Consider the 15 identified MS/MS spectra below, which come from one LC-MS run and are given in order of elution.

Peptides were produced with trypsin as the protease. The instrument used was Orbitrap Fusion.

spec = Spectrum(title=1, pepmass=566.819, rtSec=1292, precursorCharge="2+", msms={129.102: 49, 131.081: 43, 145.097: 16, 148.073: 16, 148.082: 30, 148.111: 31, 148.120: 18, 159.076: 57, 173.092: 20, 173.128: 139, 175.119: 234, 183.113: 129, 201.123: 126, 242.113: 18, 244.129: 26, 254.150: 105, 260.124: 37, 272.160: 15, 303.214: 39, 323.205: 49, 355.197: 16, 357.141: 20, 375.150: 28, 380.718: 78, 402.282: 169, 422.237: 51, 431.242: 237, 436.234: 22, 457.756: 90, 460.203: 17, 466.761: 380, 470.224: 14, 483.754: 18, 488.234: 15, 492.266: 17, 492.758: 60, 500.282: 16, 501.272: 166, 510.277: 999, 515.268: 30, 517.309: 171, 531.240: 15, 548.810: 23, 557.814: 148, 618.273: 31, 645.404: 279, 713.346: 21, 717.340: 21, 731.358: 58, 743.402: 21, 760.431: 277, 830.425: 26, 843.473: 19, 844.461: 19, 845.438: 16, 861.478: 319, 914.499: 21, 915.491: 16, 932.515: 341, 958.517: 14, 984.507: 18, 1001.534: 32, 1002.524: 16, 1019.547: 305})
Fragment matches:
y1	175.119
y2	303.214
y3	402.282
y4	517.309
y5	645.404
y5++	323.205
y6	760.431
y6++	380.718
y7	861.478
y7++	431.242
y8	932.515
y8++	466.761
y9	1019.547
y9++	510.277
b2	201.123
b3	272.160
b5	488.234
b7	731.358
b8	830.425
b9	958.517
y4-NH3	500.282
y6-NH3	743.402
y7-H2O	843.473
y7-H2O++	422.237
y8-H2O	914.499
y8-NH3	915.491
y8-H2O++	457.756
y9-H2O	1001.534
y9-NH3	1002.524
y9-H2O++	501.272
b2-H2O	183.113
b3-H2O	254.150
b4-H2O	355.197
b5-H2O	470.224
b7-H2O	713.346
a2	173.128
precursor-H2O++	557.814
internal SA-CO	131.081
internal AT-CO	145.097
internal SA	159.076
internal AT	173.092
internal SAT-H2O	242.113
internal DK	244.129
internal SAT	260.124
internal SATD	375.150
internal TDKD	460.203
Top hit: ISATDKDVKR (99%)
Mods: none | Bond coverage: 9 of 9 | Order not fixed by the main ion series: none

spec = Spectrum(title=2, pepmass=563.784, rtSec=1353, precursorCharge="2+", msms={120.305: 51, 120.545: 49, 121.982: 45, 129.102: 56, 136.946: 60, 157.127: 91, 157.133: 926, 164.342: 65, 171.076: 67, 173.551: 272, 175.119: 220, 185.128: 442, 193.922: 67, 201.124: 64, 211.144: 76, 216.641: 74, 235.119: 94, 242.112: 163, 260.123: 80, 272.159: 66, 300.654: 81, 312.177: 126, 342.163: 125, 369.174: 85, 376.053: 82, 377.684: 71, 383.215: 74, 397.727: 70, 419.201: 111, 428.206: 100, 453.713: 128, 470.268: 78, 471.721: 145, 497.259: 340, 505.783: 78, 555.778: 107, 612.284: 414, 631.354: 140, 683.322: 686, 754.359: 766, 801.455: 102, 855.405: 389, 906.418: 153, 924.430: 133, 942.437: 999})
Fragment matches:
y1	175.119
y2	312.177
y3	383.215
y4	497.259
y5	612.284
y6	683.322
y6++	342.163
y7	754.359
y7++	377.684
y8	855.405
y8++	428.206
y9	942.437
y9++	471.721
b2	185.128
b3	272.159
y8-H2O++	419.201
y9-H2O	924.430
a2	157.133
internal LS	201.124
internal STA-H2O	242.112
internal STA	260.123
Top hit: ALSTAADNAHR (99%)
Mods: none | Bond coverage: 9 of 10 | Order not fixed by the main ion series: A1-L2

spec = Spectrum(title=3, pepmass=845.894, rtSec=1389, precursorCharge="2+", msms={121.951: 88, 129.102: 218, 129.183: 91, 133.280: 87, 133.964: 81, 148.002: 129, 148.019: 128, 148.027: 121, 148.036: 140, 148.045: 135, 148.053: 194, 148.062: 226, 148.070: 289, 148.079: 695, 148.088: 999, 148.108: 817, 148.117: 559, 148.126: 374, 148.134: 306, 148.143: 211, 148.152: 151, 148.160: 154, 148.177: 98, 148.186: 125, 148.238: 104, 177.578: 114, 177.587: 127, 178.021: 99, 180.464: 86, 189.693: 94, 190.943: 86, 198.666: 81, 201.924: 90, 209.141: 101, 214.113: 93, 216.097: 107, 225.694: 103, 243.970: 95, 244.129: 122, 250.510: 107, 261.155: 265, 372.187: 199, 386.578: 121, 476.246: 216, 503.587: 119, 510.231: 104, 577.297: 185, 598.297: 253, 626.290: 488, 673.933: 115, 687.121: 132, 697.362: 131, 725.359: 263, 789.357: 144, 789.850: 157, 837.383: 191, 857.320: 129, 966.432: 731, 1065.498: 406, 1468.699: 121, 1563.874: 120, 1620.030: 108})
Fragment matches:
y2	261.155
y4	476.246
y5	577.297
y9	966.432
y10	1065.498
y15++	789.357
b6	626.290
b7	725.359
y1-H2O	129.102
y2-NH3	244.129
y3-NH3	372.187
a6	598.297
a7	697.362
precursor-NH3++	837.383
Top hit: ISSSNHVGNSMTSQNK (90%)
Mods: none | Bond coverage: 6 of 15 | Order not fixed by the main ion series: S2-H6, G8-M11, S13-Q14, N15-K16

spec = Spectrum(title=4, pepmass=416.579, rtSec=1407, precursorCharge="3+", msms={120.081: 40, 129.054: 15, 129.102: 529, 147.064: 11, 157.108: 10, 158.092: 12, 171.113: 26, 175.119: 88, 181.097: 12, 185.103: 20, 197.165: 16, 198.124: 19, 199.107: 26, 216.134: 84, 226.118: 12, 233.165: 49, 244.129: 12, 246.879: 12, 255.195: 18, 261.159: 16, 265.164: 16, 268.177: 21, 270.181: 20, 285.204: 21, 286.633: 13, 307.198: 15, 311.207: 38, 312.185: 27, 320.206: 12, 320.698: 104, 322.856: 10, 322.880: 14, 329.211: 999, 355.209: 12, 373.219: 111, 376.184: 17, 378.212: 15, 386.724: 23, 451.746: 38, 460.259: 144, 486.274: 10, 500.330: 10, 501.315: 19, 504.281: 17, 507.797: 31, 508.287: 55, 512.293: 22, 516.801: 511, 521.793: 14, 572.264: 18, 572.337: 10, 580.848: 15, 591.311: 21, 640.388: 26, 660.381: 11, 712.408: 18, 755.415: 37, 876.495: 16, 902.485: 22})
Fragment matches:
y1	175.119
y3	373.219
y4++	265.164
y5++	329.211
y6++	386.724
y7++	460.259
y8++	516.801
y9++	580.848
b2	216.134
b5	591.311
y1-H2O	157.108
y1-NH3	158.092
y3-H2O	355.209
y4-NH3	512.293
y5-NH3	640.388
y5-H2O++	320.206
y5-NH3++	320.698
y6-NH3	755.415
y6-NH3++	378.212
y7-NH3	902.485
y7-NH3++	451.746
y8-H2O++	507.797
y8-NH3++	508.287
y9-NH3++	572.337
b2-H2O	198.124
b2-NH3	199.107
b3-H2O	311.207
internal LF-CO	233.165
internal DK	244.129
internal LF	261.159
internal KR	285.204
internal LFD	376.184
internal KLFD	504.281
imm(F)	120.081
Top hit: SKLFDKRPTR (99%)
Mods: none | Bond coverage: 8 of 9 | Order not fixed by the main ion series: P8-T9

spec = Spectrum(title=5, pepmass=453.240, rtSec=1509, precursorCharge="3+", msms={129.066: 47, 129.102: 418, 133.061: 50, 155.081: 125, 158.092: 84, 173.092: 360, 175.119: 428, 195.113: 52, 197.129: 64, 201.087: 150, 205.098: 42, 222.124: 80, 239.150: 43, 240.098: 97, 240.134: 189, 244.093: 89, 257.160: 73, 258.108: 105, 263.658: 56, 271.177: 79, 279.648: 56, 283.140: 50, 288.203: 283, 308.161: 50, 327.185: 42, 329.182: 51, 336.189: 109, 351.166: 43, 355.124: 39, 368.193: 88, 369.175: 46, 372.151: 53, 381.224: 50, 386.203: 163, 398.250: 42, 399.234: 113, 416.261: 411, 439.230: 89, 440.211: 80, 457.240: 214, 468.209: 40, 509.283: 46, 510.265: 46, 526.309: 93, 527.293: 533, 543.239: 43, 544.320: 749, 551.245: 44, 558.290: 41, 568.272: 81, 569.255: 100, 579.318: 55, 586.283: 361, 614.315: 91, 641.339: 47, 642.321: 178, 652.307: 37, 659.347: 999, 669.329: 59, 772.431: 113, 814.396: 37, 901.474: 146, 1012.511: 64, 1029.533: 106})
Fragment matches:
y1	175.119
y2	288.203
y3	416.261
y4	544.320
y5	659.347
y6	772.431
y7	901.474
y8	1029.533
y9++	579.318
b2	201.087
b3	329.182
b4	457.240
b5	586.283
b7	814.396
y1-NH3	158.092
y2-NH3	271.177
y3-H2O	398.250
y3-NH3	399.234
y4-H2O	526.309
y4-NH3	527.293
y5-H2O	641.339
y5-NH3	642.321
y8-NH3	1012.511
b4-H2O	439.230
b4-NH3	440.211
b5-H2O	568.272
b5-NH3	569.255
a2	173.092
a5	558.290
internal QE-H2O	240.098
internal DQ	244.093
internal KQ	257.160
internal QE	258.108
internal EKQ-H2O	368.193
internal DQQ	372.151
internal EKQ	386.203
Top hit: AEKQEIDQQLR (99%)
Mods: none | Bond coverage: 9 of 10 | Order not fixed by the main ion series: A1-E2

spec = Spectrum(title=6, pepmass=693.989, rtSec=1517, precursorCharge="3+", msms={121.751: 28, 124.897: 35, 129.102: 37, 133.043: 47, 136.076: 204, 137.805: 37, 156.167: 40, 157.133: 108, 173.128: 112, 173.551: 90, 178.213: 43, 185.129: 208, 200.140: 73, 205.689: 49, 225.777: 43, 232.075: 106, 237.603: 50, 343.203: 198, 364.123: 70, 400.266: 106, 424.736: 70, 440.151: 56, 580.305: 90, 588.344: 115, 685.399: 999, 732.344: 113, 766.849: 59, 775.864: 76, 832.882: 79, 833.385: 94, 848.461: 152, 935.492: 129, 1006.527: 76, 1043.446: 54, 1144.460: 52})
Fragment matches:
y3	400.266
y5	588.344
y6	685.399
y6++	343.203
y7	848.461
y7++	424.736
y8	935.492
y9	1006.527
y16++	732.344
y17++	775.864
y18++	832.882
b2	185.129
y17-H2O++	766.849
a2	157.133
internal AC[+57.0215]	232.075
imm(C(cam))	133.043
imm(Y)	136.076
y18++ iso1	833.385
Top hit: LAAC[+57.0215]NSGGGGGGDASYPSTPKR (90%)
Mods: carbamidomethylation on C4 | Bond coverage: 10 of 21 | Order not fixed by the main ion series: L1-A2, A3-C4, G7-D13, S18-T19, P20-R22

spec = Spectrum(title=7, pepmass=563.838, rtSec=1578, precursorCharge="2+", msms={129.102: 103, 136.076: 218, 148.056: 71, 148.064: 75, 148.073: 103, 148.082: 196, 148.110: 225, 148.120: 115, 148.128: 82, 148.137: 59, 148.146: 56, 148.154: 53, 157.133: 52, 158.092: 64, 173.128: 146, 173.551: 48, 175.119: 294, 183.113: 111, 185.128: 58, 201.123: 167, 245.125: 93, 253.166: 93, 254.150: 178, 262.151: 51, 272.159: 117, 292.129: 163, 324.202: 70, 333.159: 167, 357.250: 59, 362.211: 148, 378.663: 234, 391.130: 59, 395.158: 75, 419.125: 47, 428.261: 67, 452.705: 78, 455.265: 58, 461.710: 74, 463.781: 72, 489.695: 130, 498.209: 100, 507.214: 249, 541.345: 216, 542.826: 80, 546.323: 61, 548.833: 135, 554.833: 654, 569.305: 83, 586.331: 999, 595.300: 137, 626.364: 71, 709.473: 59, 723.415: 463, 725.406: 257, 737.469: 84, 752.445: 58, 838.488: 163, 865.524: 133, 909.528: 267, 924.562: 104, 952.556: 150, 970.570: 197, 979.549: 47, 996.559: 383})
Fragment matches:
y1	175.119
y2	262.151
y5	586.331
y7++	428.261
y8++	463.781
b2	201.123
b3	272.159
b5	541.345
b7	737.469
b8	865.524
b9	952.556
y1-NH3	158.092
y2-NH3	245.125
y5-NH3	569.305
y6-NH3	725.406
y7-NH3	838.488
y8-NH3	909.528
y8-NH3++	455.265
y9-NH3	996.559
b2-H2O	183.113
b3-H2O	254.150
a2	173.128
a7	709.473
a9	924.562
precursor-H2O++	554.833
internal AL-CO	157.133
internal AL	185.128
Top hit: LSALRPVQSR (99%)
Mods: none | Bond coverage: 6 of 9 | Order not fixed by the main ion series: L1-S2, L4-R5, P6-V7

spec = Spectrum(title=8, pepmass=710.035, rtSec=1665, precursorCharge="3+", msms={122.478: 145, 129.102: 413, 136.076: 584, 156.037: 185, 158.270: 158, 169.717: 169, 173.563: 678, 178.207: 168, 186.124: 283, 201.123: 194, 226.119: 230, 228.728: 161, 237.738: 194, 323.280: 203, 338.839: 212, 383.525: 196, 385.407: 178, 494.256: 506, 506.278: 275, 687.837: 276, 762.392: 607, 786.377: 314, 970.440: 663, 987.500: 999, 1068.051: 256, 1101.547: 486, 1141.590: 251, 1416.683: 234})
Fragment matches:
y4	506.278
y6	762.392
y8	987.500
y8++	494.256
y9	1101.547
b2++	129.102
b11	1141.590
Top hit: KKGENGNVTVNPQQQLMSR (90%)
Mods: none | Bond coverage: 5 of 18 | Order not fixed by the main ion series: G3-V10, P12-Q13, L16-R19

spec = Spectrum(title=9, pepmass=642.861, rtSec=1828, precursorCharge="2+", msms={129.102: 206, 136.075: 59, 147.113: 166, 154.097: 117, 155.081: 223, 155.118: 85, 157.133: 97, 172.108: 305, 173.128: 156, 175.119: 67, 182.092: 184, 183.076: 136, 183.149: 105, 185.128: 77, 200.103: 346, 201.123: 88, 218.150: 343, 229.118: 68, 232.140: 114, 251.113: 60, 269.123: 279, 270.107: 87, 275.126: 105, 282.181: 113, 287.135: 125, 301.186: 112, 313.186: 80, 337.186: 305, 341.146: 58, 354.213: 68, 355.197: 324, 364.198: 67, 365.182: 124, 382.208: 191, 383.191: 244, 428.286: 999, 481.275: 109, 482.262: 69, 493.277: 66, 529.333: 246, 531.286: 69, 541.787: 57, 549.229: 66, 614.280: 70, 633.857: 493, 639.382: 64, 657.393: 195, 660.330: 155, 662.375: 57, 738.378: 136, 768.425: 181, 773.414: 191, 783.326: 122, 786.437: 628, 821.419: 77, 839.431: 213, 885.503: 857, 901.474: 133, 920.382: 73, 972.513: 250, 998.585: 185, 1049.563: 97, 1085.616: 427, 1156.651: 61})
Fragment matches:
y1	147.113
y2	218.150
y4	428.286
y5	529.333
y6	657.393
y7	786.437
y8	885.503
y9	998.585
y10	1085.616
y11	1156.651
b2	200.103
b3	287.135
y1-H2O	129.102
y2-NH3	201.123
y6-H2O	639.382
y7-H2O	768.425
b2-H2O	182.092
b2-NH3	183.076
b3-H2O	269.123
b3-NH3	270.107
b4-H2O	382.208
b4-NH3	383.191
b5-H2O	481.275
b5-NH3	482.262
b7-H2O	738.378
b8-H2O	839.431
b10-H2O	1049.563
a2	172.108
precursor-H2O++	633.857
internal IA-CO	157.133
internal IA	185.128
internal VE	229.118
internal PIA	282.181
Top hit: QASIVEQTPIAK (99%)
Mods: none | Bond coverage: 10 of 11 | Order not fixed by the main ion series: P9-I10

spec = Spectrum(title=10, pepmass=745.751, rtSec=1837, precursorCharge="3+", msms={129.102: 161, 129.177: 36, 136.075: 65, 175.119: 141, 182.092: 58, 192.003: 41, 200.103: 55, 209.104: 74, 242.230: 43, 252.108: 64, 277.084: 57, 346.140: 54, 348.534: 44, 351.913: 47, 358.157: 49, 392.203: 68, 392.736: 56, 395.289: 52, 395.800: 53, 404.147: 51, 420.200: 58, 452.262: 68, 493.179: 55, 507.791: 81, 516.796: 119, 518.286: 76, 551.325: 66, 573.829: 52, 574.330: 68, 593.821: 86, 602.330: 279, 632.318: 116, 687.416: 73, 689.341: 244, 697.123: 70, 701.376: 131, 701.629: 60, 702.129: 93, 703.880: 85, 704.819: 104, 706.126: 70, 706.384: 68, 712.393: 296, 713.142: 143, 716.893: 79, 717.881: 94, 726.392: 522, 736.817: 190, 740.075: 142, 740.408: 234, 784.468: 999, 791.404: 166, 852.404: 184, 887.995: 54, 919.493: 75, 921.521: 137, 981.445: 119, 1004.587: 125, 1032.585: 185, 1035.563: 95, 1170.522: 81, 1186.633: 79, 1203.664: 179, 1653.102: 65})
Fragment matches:
y1	175.119
y5	574.330
y6	687.416
y7	784.468
y7++	392.736
y8	921.521
y9	1035.563
y9++	518.286
y11	1203.664
y11++	602.330
b7	791.404
b8	919.493
b9	1032.585
b9++	516.796
b13++	726.392
b16++	887.995
y8-H2O++	452.262
y11-NH3	1186.633
y11-NH3++	593.821
b9-H2O++	507.791
b13-NH3++	717.881
a9	1004.587
precursor-NH3+++	740.075
internal NH	252.108
internal PANH	420.200
internal PRPVT	551.325
precursor-NH3+++ iso1	740.408
Top hit: [-17.0265]-QPRPVTEKLPANHPLLTGQR (99%)
Mods: cyclisation to pyroglutamate on the N-terminus | Bond coverage: 10 of 19 | Order not fixed by the main ion series: Q1-E7, P10-A11, T17-Q19

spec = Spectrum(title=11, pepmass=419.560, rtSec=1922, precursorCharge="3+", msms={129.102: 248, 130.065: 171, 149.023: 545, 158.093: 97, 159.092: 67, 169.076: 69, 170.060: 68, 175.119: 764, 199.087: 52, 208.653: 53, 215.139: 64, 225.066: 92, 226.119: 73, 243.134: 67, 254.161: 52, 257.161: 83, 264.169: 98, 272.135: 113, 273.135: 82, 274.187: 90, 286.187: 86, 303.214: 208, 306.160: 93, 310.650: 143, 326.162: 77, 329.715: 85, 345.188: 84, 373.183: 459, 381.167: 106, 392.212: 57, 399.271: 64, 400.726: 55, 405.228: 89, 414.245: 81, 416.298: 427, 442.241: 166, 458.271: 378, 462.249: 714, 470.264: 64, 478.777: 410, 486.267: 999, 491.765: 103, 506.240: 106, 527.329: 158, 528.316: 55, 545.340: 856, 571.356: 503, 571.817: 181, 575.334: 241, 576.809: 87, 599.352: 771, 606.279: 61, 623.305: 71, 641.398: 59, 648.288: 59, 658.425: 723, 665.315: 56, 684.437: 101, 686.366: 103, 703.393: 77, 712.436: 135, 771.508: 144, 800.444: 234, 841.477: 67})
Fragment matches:
y1	175.119
y2	274.187
y3	405.228
y4	462.249
y5	575.334
y6	703.393
y7	800.444
y7++	400.726
y8++	478.777
y9++	571.817
y1-NH3	158.093
y2-NH3	257.161
y6-NH3	686.366
y7-NH3++	392.212
y8-NH3++	470.264
b5-NH3	665.315
a2	273.135
imm(W)	159.092
Top hit: NWRPQIGMVR (99%)
Mods: none | Bond coverage: 9 of 9 | Order not fixed by the main ion series: none

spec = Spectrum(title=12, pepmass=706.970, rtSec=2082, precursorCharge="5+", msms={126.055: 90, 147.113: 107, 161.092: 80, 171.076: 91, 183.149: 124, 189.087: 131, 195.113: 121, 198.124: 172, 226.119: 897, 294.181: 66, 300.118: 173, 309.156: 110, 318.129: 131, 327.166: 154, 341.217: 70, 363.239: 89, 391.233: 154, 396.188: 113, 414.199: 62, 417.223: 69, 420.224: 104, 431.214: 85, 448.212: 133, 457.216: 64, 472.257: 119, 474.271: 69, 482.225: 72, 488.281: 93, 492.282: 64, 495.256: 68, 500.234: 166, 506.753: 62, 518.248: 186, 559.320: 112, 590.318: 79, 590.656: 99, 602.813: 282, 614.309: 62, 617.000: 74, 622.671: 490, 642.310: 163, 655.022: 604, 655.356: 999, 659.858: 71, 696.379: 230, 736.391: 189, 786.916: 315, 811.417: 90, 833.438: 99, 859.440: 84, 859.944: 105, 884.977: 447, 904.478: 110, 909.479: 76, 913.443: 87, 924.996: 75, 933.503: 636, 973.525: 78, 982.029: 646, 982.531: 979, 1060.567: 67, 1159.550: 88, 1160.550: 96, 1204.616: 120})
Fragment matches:
y1	147.113
y4	488.281
y5	559.320
y6	696.379
y7	833.438
y7++	417.223
y8	904.478
y10	1060.567
y12	1204.616
y12++	602.813
y14+++	472.257
y15++	736.391
y16++	786.916
y18++	884.977
y18+++	590.318
y19++	933.503
y19+++	622.671
y20++	982.029
y20+++	655.022
b2	189.087
b3	318.129
b4	431.214
b5	518.248
b11	1159.550
y19-NH3++	924.996
y20-NH3++	973.525
b2-H2O	171.076
b3-H2O	300.118
b5-H2O	500.234
a2	161.092
internal PP	195.113
internal PQ-CO	198.124
internal PQ	226.119
internal PPV	294.181
internal PQT-H2O	309.156
internal PQT	327.166
internal PPPV	391.233
internal SPQT	414.199
internal PQPP	420.224
internal PPPVT	492.282
internal PQTSVE	642.310
y18+++ iso1	590.656
y20+++ iso1	655.356
y20++ iso1	982.531
b11 iso1	1160.550
Top hit: TSELSPQTSVELAPQPPPVTGPIGSGVAHHANQVK (99%)
Mods: none | Bond coverage: 19 of 34 | Order not fixed by the main ion series: T1-S2, P6-E11, L12-Q15, P18-V19, P22-I23, G24-S25, G26-V27, N32-V34

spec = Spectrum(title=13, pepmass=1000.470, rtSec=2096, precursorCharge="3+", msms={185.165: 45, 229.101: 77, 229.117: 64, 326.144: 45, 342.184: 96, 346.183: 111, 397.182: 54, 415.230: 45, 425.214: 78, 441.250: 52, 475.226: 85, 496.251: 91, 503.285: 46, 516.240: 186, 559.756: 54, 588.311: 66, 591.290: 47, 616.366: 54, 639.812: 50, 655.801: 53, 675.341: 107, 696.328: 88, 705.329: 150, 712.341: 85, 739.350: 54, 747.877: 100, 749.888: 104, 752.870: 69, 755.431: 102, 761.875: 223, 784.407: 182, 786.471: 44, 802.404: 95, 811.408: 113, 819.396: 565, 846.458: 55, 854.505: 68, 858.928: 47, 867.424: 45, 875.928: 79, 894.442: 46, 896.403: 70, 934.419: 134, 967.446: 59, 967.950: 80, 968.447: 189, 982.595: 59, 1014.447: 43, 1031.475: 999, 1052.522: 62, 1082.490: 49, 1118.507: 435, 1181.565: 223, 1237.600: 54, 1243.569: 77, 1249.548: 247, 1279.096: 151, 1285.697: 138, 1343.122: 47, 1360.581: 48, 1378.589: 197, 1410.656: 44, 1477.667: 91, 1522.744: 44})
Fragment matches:
y3	346.183
y4	475.226
y5	588.311
y6	675.341
y8	819.396
y9	934.419
y10	1031.475
y10++	516.240
y11	1118.507
y11++	559.756
y12	1249.548
y13	1378.589
y14	1477.667
y24++	1243.569
y25++	1279.096
y27++	1343.122
y30+++	967.446
b10	784.407
b13	1052.522
b14	1181.565
b14++	591.290
b15++	639.812
b16++	705.329
b17	1522.744
b17++	761.875
b18++	811.408
b19++	875.928
y10-NH3	1014.447
y13-H2O	1360.581
b6-H2O	425.214
b7-H2O	496.251
b16-H2O++	696.328
b17-H2O++	752.870
b18-H2O++	802.404
b19-NH3++	867.424
b23-NH3++	1082.490
internal PM	229.101
internal VE	229.117
internal PML	342.184
internal PMLV	441.250
Top hit: VGGTGAAGGRPGNEPMLVEMSPDGSSLENGR (99%)
Mods: none | Bond coverage: 20 of 30 | Order not fixed by the main ion series: G2-T4, G5-A6, G8-R10, P11-N13, G24-S25, N29-R31

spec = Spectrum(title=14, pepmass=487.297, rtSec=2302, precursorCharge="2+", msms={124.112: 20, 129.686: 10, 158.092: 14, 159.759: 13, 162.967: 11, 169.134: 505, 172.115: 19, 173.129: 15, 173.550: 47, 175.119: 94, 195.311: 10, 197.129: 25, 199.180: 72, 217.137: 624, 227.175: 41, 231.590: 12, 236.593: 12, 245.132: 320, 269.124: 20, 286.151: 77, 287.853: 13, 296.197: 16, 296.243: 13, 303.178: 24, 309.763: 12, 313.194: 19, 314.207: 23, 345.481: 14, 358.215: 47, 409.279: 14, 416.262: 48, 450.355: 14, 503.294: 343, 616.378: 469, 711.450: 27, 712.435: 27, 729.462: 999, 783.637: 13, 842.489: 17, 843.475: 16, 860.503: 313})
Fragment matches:
y1	175.119
y2	303.178
y3	416.262
y4	503.294
y5	616.378
y6	729.462
y7	860.503
b2	245.132
b3	358.215
y1-NH3	158.092
y2-NH3	286.151
y6-H2O	711.450
y6-NH3	712.435
y7-H2O	842.489
y7-NH3	843.475
a2	217.137
internal LL-CO	199.180
internal LL	227.175
internal LLS-H2O	296.197
internal LLS	314.207
Top hit: IMLLSLQR (99%)
Mods: none | Bond coverage: 7 of 7 | Order not fixed by the main ion series: none

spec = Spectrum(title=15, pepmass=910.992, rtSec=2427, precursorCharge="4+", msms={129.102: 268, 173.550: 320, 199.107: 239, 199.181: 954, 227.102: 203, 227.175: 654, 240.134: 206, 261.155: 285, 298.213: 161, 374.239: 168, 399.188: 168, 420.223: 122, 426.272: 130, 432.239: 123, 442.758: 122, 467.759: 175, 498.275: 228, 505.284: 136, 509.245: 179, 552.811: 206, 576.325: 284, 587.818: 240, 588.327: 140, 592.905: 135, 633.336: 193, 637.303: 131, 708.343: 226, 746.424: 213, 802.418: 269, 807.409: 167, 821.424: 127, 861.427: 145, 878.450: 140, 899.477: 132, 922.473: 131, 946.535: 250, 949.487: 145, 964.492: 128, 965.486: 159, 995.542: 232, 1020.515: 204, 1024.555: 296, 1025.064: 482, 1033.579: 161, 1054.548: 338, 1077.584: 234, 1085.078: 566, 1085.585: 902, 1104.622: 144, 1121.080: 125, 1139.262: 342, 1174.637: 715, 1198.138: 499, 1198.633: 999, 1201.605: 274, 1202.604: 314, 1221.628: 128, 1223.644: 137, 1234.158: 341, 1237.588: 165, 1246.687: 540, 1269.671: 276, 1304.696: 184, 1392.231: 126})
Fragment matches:
y2	261.155
y3	374.239
y4	505.284
y5	633.336
y6	746.424
y8	946.535
y9	1077.584
y10	1174.637
y10++	587.818
y19++	1085.078
y21++	1198.138
y24++	1304.696
b2	227.175
b3	298.213
b4	426.272
b9++	432.239
b10++	467.759
b11	1033.579
b12	1104.622
b12++	552.811
b13++	588.327
b14	1246.687
b21++	1024.555
b25++	1234.158
y1-H2O	129.102
a2	199.181
internal PE-CO	199.107
internal PE	227.102
internal AAP	240.134
internal PQPP	420.223
internal PPRPQ	576.325
b21++ iso1	1025.064
y19++ iso1	1085.585
y21++ iso1	1198.633
Top hit: LLAQVSGGHAVAAAPEPPRPQPPPQPMSLLQMLNK (99%)
Mods: none | Bond coverage: 19 of 34 | Order not fixed by the main ion series: V5-H9, P15-E16, P17-Q21, P22-Q25, S28-L29, N34-K35